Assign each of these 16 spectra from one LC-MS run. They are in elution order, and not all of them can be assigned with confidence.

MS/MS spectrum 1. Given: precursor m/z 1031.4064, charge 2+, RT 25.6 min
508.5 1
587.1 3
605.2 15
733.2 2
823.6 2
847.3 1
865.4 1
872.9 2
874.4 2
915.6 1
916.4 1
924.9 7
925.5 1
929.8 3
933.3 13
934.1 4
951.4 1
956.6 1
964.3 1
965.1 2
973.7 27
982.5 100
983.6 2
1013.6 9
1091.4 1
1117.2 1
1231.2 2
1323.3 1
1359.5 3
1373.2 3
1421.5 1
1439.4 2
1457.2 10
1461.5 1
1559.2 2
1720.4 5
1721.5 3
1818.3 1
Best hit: DAQTSSVS(ph)DDENKPPS(ph)PK
Chance of being right: 45%
Other contenders: DAQTSS(ph)VSDDENKPPS(ph)PK - 35%; DAQTS(ph)SVSDDENKPPS(ph)PK - 15%
Positional isomers that this scan does not fully resolve.
Peak identities (best match): y5+ (605.2); y6+ (733.2); y11+ (1373.2); y14++ (823.6); y15++ (874.4); y17++ (973.7); b13+ (1457.2); y5-H2O+ (587.1); y17-H3PO4++ (924.9); b11-H3PO4+ (1117.2); b12-H3PO4+ (1231.2); b13-H3PO4+ (1359.5); b16-H3PO4+ (1720.4); prec-H3PO4++ (982.5); b16-H3PO4+ isotope (1721.5)

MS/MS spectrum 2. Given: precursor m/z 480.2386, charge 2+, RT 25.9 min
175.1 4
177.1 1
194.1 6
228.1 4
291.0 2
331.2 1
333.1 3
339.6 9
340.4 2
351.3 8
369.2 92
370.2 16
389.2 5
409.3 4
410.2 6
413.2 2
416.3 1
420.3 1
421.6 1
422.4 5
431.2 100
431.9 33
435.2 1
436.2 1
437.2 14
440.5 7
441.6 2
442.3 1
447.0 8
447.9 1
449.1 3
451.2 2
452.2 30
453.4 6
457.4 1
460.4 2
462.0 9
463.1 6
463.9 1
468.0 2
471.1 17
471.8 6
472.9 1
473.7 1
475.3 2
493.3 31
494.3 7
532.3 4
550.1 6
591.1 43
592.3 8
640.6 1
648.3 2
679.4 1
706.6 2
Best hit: (pyro)-QAVKT(ph)PPR
Chance of being right: 98%
Elemental formula: C39H67N12O14P
Monoisotopic mass: 958.4637 Da
Backbone bonds with an ion: 5 of 7
Peak identities: y1+ (175.1); y3+ (369.2); y4+ (550.1); y5++ (339.6); y6++ (389.2); b4+ (410.2); b5+ (591.1); y3-H2O+ (351.3); y4-H3PO4+ (452.2); y4-H2O+ (532.3); y6-H3PO4+ (679.4); b5-H3PO4+ (493.3); prec-H3PO4++ (431.2); prec-H2O++ (471.1); y3+ isotope (370.2); y4-H3PO4+ isotope (453.4); b5-H3PO4+ isotope (494.3); b5+ isotope (592.3)

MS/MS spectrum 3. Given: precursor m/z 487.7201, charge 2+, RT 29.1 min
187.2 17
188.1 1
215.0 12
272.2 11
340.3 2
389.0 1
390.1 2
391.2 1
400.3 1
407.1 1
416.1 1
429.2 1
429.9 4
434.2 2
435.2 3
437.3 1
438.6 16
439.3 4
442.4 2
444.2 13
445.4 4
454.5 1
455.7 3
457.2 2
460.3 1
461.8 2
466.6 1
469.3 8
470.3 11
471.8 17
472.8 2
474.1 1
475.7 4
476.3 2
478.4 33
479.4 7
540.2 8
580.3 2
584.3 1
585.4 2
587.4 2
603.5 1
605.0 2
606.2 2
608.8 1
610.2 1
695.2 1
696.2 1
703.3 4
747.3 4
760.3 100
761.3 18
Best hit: TIGYTS(ph)PR
Chance of being right: 90%
Elemental formula: C39H64N11O16P
Monoisotopic mass: 973.4270 Da
Backbone bonds with an ion: 3 of 7
Peak identities: y3+ (439.3); y4+ (540.2); y6+ (760.3); b2+ (215.0); b4+ (435.2); a2+ (187.2); y2+ or b3+ (272.2); prec-H3PO4++ (438.6); prec-H2O++ (478.4); y6+ isotope (761.3)

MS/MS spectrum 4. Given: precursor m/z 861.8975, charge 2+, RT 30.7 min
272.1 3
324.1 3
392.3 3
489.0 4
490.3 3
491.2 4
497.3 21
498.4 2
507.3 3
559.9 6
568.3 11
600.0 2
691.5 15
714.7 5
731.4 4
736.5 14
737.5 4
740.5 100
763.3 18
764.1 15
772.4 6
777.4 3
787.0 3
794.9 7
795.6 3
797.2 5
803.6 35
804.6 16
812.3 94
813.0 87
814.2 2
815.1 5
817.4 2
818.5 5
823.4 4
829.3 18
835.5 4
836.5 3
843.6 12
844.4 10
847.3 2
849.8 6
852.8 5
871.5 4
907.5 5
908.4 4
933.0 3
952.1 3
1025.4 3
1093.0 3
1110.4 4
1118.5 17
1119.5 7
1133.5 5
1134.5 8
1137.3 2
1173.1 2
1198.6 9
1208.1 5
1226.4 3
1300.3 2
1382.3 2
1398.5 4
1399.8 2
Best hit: ENPPS(ph)PPTSPAAPQPR
Chance of being right: 90%
Elemental formula: C71H112N21O27P
Monoisotopic mass: 1721.7774 Da
Backbone bonds with an ion: 7 of 15
Peak identities: y2+ (272.1); y4+ (497.3); y5+ (568.3); y7+ (736.5); y8+ (823.4); y11+ (1118.5); y11++ (559.9); y14++ (740.5); b12+ (1226.4); y9-NH3+ (907.5); y14-H3PO4++ (691.5); b3-NH3+ (324.1); b5-H3PO4+ (507.3); b11-H2O+ (1137.3); a12+ (1198.6); prec-H3PO4++ (813.0); prec-H2O++ (852.8); y4+ isotope (498.4); y7+ isotope (737.5); y11+ isotope (1119.5)

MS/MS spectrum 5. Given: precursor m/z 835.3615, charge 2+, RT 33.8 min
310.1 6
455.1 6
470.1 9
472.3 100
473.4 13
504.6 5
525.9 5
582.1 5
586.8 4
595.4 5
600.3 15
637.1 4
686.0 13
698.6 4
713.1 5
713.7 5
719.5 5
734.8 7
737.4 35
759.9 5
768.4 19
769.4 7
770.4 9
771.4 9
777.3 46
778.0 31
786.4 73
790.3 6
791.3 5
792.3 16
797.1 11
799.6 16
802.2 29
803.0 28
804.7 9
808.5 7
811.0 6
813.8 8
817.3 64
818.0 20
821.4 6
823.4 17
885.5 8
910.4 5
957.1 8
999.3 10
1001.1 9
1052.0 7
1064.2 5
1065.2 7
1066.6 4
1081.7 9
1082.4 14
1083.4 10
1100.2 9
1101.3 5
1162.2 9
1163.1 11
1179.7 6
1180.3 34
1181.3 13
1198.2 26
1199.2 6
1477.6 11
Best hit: SNSSGGT(ph)GGGDLQPSLR
Chance of being right: 50%
Other contenders: SNSS(ph)GGTGGGDLQPSLR - 25%; SNS(ph)SGGTGGGDLQPSLR - 20%
Positional isomers that this scan does not fully resolve.
Peak identities (best match): y4+ (472.3); y5+ (600.3); y8+ (885.5); y10+ (999.3); y11+ (1180.3); y15++ (734.8); b11+ (957.1); b13+ (1198.2); y4-NH3+ (455.1); y11-H3PO4+ (1082.4); y15-H3PO4++ (686.0); b13-H3PO4+ (1100.2); b16-H2O+ (1477.6); prec-H3PO4++ (786.4); y4+ isotope (473.4); y11-H3PO4+ isotope (1083.4); b13-H3PO4+ isotope (1101.3); b13+ isotope (1199.2)

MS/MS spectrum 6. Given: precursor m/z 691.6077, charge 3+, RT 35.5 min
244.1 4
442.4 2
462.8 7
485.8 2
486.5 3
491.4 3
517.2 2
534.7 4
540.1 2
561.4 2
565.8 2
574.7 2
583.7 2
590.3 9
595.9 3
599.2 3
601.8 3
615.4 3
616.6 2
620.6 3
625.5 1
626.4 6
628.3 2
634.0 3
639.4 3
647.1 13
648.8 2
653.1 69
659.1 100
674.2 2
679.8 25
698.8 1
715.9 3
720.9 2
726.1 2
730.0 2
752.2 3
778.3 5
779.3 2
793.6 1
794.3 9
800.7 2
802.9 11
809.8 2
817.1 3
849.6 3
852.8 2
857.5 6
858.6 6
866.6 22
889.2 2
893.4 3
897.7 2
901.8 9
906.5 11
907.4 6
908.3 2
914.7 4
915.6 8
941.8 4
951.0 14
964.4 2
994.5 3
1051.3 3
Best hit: TAS(ph)ETRS(ph)EGSEYEEIPK
Chance of being right: 85%
Other contenders: TASET(ph)RS(ph)EGSEYEEIPK - 10%
Positional isomers that this scan does not fully resolve.
Elemental formula: C79H127N21O40P2
Monoisotopic mass: 2071.8024 Da
Backbone bonds with an ion: 9 of 16
Peak identities (best match): y2+ (244.1); y5+ (615.4); y6+ (778.3); y8+ (994.5); y11++ (674.2); y13++ (802.9); y15++ (951.0); b7+ (893.4); b13++ (794.3); b15++ (915.6); y15-H3PO4++ (901.8); b6-H3PO4+ (628.3); b8-H3PO4++ (462.8); b9-H3PO4++ (491.4); b10-H3PO4++ (534.7); b11-H3PO4++ (599.2); b14-H3PO4++ (809.8); b15-H3PO4++ (866.6); b15-H2O++ (906.5); prec-H3PO4+++ (659.1); y6+ isotope (779.3)

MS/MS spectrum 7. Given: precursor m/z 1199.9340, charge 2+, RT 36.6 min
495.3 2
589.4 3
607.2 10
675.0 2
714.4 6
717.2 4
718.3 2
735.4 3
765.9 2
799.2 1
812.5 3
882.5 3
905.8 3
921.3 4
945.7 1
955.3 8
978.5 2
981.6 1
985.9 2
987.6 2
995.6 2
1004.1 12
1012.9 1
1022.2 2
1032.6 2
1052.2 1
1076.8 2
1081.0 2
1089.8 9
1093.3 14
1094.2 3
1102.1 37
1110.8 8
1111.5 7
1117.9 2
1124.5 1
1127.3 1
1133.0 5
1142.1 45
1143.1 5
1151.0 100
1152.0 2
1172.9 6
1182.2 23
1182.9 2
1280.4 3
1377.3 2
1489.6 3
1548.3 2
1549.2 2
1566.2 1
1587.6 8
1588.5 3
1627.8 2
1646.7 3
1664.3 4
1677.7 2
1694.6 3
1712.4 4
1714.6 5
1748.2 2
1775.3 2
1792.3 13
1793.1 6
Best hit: YGGDS(ph)DHPS(ph)DGETSVQPMMTK
Chance of being right: 80%
Other contenders: YGGDS(ph)DHPSDGET(ph)SVQPMMTK - 15%
Positional isomers that this scan does not fully resolve.
Peak identities (best match): y5+ (607.2); y6+ (735.4); y8+ (921.3); y14+ (1587.6); y17++ (1004.1); y19++ (1089.8); b12+ (1377.3); b15+ (1664.3); b16+ (1792.3); y6-H2O+ (717.2); y14-H3PO4+ (1489.6); b10-H3PO4+ (1093.3); b16-H3PO4+ (1694.6); prec-H3PO4++ (1151.0); b10-H3PO4+ isotope (1094.2); y14+ isotope (1588.5); b16+ isotope (1793.1)

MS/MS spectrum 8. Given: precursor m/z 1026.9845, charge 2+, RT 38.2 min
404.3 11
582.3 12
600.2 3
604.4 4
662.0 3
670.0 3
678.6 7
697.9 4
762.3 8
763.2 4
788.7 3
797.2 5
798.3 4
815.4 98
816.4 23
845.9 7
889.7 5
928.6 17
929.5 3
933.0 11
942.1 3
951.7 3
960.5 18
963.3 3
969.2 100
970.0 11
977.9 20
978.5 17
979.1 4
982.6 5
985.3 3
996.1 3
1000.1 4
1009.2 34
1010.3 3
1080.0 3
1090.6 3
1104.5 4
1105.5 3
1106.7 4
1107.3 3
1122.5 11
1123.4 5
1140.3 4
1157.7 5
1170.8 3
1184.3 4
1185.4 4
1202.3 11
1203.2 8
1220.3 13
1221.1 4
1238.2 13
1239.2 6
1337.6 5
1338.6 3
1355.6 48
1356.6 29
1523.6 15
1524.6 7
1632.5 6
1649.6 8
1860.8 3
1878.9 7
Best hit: STSSS(ph)PAPTQTLPNSITQR
Chance of being right: 95%
Elemental formula: C81H138N25O35P
Monoisotopic mass: 2051.9525 Da
Backbone bonds with an ion: 10 of 18
Peak identities: y3+ (404.3); y5+ (604.4); y7+ (815.4); y8+ (928.6); y10+ (1157.7); y12+ (1355.6); y12++ (678.6); y14+ (1523.6); y14++ (762.3); y15++ (845.9); y17++ (933.0); b12+ (1238.2); b16+ (1649.6); b18+ (1878.9); y12-H2O+ (1337.6); b7-H3PO4+ (600.2); b11-H2O+ (1107.3); b12-H2O+ (1220.3); b16-NH3+ (1632.5); b18-H2O+ (1860.8); prec-H3PO4++ (977.9); y7+ isotope (816.4); y8+ isotope (929.5); b12-H2O+ isotope (1221.1); b12+ isotope (1239.2); y12+ isotope (1356.6); y14+ isotope (1524.6)

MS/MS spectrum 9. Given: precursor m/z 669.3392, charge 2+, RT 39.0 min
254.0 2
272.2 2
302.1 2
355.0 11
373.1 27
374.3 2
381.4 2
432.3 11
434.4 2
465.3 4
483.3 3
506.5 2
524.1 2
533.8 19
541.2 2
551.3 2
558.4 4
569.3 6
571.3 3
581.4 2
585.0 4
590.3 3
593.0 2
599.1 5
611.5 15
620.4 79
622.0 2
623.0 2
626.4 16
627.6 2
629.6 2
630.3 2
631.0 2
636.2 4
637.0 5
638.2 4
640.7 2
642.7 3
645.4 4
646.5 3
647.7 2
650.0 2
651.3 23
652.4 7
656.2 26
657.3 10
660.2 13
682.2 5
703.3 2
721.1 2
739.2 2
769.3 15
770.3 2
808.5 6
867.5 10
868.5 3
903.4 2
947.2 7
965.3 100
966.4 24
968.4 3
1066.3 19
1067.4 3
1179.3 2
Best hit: ASITPVLGS(ph)PSTK
Chance of being right: 95%
Elemental formula: C55H97N14O22P
Monoisotopic mass: 1336.6639 Da
Backbone bonds with an ion: 7 of 12
Peak identities: y4+ (432.3); y5+ (599.1); y6+ (656.2); y7+ (769.3); y9+ (965.3); y9++ (483.3); y10+ (1066.3); y10++ (533.8); y11++ (590.3); b3+ (272.2); b4+ (373.1); b6+ (569.3); b7+ (682.2); b8+ (739.2); y8-H3PO4+ (770.3); y9-H3PO4+ (867.5); y10-H3PO4+ (968.4); b4-H2O+ (355.0); b6-H2O+ (551.3); b9-H3PO4+ (808.5); prec-H3PO4++ (620.4); prec-H2O++ (660.2); b4+ isotope (374.3); y6+ isotope (657.3); y9+ isotope (966.4); y10+ isotope (1067.4)

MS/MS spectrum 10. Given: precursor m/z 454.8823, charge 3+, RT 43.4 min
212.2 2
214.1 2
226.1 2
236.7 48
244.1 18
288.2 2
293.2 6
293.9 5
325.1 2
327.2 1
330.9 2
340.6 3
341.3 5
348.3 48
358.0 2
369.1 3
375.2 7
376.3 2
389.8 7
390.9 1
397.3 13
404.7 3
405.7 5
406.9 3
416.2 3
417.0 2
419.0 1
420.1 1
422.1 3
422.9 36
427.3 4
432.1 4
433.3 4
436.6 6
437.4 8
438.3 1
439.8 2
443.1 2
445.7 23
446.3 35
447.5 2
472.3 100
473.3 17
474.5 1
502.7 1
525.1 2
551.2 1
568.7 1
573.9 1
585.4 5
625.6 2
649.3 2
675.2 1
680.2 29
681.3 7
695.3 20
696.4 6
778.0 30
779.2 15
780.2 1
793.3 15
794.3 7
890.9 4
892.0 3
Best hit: SES(ph)PPAELPSLR
Chance of being right: 85%
Other contenders: S(ph)ESPPAELPSLR - 15%
Positional isomers that this scan does not fully resolve.
Elemental formula: C55H92N15O23P
Monoisotopic mass: 1361.6228 Da
Backbone bonds with an ion: 4 of 11
Peak identities (best match): y3+ (375.2); y4+ (472.3); y4++ (236.7); y5+ (585.4); y5++ (293.2); b6+ (649.3); b7++ (389.8); b8++ (446.3); b7-H3PO4+ (680.2); b7-H3PO4++ (340.6); b8-H3PO4+ (793.3); b8-H3PO4++ (397.3); b8-H2O++ (437.4); b9-H3PO4++ (445.7); y3+ isotope (376.3); y4+ isotope (473.3); b7-H3PO4+ isotope (681.3); b8-H3PO4+ isotope (794.3)

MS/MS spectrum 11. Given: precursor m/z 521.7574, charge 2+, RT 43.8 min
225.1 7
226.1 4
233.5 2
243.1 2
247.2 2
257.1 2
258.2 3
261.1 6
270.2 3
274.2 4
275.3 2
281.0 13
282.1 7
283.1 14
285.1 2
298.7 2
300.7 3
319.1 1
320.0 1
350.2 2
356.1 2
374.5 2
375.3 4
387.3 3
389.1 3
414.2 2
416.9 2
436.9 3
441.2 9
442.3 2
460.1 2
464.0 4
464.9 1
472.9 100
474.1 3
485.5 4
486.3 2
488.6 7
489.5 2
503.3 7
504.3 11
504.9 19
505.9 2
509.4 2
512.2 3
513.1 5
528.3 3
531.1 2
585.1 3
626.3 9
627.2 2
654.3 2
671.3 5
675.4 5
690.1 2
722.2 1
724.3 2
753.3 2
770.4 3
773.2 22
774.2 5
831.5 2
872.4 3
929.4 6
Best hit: IGVFNAS(ph)VR
Chance of being right: 99%
Elemental formula: C43H72N13O15P
Monoisotopic mass: 1041.5008 Da
Backbone bonds with an ion: 7 of 8
Peak identities: y2+ (274.2); y3+ (441.2); y4+ (512.2); y5+ (626.3); y6+ (773.2); y7+ (872.4); y8+ (929.4); b3+ (270.2); y4-H3PO4+ (414.2); y5-H3PO4+ (528.3); y6-H3PO4+ (675.4); y8-H3PO4+ (831.5); b7-H3PO4+ (671.3); b8-H3PO4+ (770.4); a5+ (503.3); prec-H3PO4++ (472.9); y3+ isotope (442.3); y5+ isotope (627.2); y6+ isotope (774.2)

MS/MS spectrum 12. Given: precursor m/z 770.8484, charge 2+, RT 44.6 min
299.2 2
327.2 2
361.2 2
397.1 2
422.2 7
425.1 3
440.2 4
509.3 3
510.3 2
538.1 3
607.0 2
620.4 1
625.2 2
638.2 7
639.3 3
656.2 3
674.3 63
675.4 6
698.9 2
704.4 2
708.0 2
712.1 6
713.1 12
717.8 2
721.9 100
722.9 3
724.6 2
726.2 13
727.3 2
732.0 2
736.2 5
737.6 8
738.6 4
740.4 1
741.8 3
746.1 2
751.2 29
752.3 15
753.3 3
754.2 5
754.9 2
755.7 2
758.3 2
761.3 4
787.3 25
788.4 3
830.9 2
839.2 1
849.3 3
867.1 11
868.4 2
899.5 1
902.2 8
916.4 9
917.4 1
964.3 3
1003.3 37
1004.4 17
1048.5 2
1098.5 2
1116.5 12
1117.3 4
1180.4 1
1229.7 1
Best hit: SS(ph)GLISELPSEEGR
Chance of being right: 75%
Other contenders: S(ph)SGLISELPSEEGR - 25%
Positional isomers that this scan does not fully resolve.
Peak identities (best match): y6+ (674.3); y7+ (787.3); y8+ (916.4); y9+ (1003.3); y10+ (1116.5); b4+ (425.1); b5+ (538.1); b7+ (754.2); b8+ (867.1); b9+ (964.3); b11+ (1180.4); b4-H3PO4+ (327.2); b5-H3PO4+ (440.2); b7-H2O+ (736.2); b8-H2O+ (849.3); a7+ (726.2); prec-H3PO4++ (721.9); y6+ isotope (675.4); y7+ isotope (788.4); y8+ isotope (917.4); y9+ isotope (1004.4); y10+ isotope (1117.3)

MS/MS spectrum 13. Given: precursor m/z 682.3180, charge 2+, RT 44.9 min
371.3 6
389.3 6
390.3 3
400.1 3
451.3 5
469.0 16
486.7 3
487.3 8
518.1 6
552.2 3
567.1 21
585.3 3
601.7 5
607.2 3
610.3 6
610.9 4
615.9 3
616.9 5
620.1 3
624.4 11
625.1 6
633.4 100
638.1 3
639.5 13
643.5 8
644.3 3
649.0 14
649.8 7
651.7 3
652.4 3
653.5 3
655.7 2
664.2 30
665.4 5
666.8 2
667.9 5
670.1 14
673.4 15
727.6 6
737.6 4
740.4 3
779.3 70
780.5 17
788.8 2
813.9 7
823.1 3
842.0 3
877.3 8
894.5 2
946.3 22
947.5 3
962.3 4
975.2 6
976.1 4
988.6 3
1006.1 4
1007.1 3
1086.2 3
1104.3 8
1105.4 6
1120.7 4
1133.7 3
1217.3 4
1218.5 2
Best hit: GSSWS(ph)PPPVEIK
Chance of being right: 99%
Elemental formula: C59H91N14O21P
Monoisotopic mass: 1362.6221 Da
Backbone bonds with an ion: 5 of 11
Peak identities: y3+ (389.3); y5+ (585.3); y7+ (779.3); y8+ (946.3); b9+ (975.2); b10+ (1104.3); b4-H2O+ (400.1); b6-H2O+ (664.2); b9-H3PO4+ (877.3); b10-H2O+ (1086.2); prec-H3PO4++ (633.4); prec-H2O++ (673.4); y7+ isotope (780.5); y8+ isotope (947.5); b9+ isotope (976.1); b10+ isotope (1105.4)

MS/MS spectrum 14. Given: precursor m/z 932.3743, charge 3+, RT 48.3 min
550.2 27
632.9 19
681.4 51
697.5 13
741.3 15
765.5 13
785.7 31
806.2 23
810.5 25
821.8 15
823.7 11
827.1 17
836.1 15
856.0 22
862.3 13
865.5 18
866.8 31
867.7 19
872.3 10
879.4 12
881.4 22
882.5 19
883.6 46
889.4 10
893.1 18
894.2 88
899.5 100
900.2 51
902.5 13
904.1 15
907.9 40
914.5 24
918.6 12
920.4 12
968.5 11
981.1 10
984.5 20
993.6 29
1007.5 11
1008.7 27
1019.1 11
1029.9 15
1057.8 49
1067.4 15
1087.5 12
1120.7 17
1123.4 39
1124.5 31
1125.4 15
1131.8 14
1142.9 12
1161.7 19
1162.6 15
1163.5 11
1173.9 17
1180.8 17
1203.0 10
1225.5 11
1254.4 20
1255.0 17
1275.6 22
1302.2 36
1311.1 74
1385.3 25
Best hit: VQEAQDSDS(ph)DTEGGATGGEAEMDFLR
Chance of being right: 40%
Other contenders: VQEAQDSDSDT(ph)EGGATGGEAEMDFLR - 25%; VQEAQDS(ph)DSDTEGGATGGEAEMDFLR - 20%
Positional isomers that this scan does not fully resolve.
Peak identities (best match): y4+ (550.2); y5+ (681.4); y6+ (810.5); y7+ (881.4); y9+ (1067.4); y11+ (1225.5); y21++ (1120.7); b12+ (1385.3); b15++ (785.7); b20++ (993.6); b21++ (1057.8); b22++ (1123.4); b23++ (1180.8); b24++ (1254.4); b25++ (1311.1); b20-H2O++ (984.5); b23-H3PO4++ (1131.8); b25-H2O++ (1302.2); b7-NH3+ or b14-H2O++ (741.3); prec-H3PO4+++ (899.5)

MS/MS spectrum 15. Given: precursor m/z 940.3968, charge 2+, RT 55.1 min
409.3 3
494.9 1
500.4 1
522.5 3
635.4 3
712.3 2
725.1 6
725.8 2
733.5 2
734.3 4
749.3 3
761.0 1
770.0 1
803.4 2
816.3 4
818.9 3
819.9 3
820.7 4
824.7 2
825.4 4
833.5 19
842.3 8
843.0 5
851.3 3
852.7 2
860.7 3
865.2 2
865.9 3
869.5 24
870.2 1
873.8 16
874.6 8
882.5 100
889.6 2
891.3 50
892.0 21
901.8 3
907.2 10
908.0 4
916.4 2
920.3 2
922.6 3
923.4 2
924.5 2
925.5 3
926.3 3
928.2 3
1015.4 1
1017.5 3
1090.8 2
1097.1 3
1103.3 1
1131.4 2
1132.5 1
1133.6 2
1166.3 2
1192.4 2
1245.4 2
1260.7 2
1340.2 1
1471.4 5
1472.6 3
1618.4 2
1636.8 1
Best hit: DQAT(ph)SMS(ph)HINLLFSR
Chance of being right: 50%
Other contenders: DQATS(ph)MS(ph)HINLLFSR - 40%; DQAT(ph)S(ph)MSHINLLFSR - 10%
Positional isomers that this scan does not fully resolve.
Peak identities (best match): y3+ (409.3); y4+ (522.5); y5+ (635.4); y6+ (749.3); y13++ (818.9); y14++ (882.5); b12+ (1471.4); y12-H3PO4++ (734.3); y14-H2O++ (873.8); b8-H3PO4+ (920.3); prec-H3PO4++ (891.3); b12+ isotope (1472.6)

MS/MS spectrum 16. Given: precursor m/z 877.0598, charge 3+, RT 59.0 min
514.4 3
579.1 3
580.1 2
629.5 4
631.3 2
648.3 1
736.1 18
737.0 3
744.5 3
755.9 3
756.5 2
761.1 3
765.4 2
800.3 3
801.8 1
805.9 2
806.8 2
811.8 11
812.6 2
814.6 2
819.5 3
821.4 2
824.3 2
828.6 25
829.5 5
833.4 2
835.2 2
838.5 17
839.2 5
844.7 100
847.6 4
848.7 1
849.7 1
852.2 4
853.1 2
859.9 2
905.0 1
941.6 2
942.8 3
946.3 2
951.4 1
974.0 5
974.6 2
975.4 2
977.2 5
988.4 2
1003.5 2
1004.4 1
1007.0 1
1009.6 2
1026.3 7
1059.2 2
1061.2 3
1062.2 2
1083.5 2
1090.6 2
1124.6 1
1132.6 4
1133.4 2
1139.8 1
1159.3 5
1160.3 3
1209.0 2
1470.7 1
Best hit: APS(ph)QDS(ph)LDGKPLQEQMDDLLLR
Chance of being right: 99%
Elemental formula: C104H175N29O44P2S
Monoisotopic mass: 2628.1544 Da
Backbone bonds with an ion: 8 of 21
Peak identities: y4+ (514.4); y5+ (629.5); y6+ (744.5); y9+ (1132.6); y12++ (736.1); y14++ (828.6); y17++ (1026.3); y18++ (1083.5); b5+ (579.1); b10+ (1159.3); y14-H2O++ (819.5); y17-H3PO4++ (977.2); b18-H3PO4++ (1009.6); prec-H3PO4+++ (844.7); y9+ isotope (1133.4); b10+ isotope (1160.3)

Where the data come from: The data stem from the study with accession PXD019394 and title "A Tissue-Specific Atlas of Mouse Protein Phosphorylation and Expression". Sample: Mus musculus. The sample: run type: fraction series; material: testis; extract: phosphopeptides, SCX-IMAC enrichment; fraction: 4. The proteins were cleaved with trypsin. Acquisition: CID on LTQ Orbitrap. Fragments were measured at unit resolution, so match them within 0.5 m/z.